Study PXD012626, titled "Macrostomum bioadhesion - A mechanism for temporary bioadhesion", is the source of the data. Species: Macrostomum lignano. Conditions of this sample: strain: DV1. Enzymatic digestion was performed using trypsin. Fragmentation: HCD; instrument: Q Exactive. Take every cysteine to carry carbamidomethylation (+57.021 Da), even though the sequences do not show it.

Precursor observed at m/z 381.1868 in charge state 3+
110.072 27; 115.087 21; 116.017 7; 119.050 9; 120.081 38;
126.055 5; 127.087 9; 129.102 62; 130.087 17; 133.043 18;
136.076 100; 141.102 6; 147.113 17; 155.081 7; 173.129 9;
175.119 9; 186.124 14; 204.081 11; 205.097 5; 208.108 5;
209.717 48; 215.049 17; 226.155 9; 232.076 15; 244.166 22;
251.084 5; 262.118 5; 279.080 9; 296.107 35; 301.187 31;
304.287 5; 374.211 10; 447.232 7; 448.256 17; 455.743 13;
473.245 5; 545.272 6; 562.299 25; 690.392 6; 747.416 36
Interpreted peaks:
147.113	y1 +K
244.166	y2 +P
301.187	y3 +G
448.256	y4 +F
562.299	y5 +N
690.392	y6 +K
747.416	y7 +G
374.211	y7(2+)
455.743	y8(2+) +Y
232.076	b2 +AC
129.102	y1-H2O
130.087	y1-NH3
226.155	y2-H2O
545.272	y5-NH3
447.232	y8-NH3(2+)
204.081	a2
127.087	int GP-CO
155.081	int GP
186.124	int GK
205.097	int FG
262.118	int NF
120.081	Imm-F
133.043	Imm-C(cam)
136.076	Imm-Y
Interpretation: ACYGKNFGPK, very strong
Precursor mass error: -0.0 ppm; Share of listed intensity explained: 69%; Bond coverage: 8 of 9; Measured neutral mass: 1140.539 Da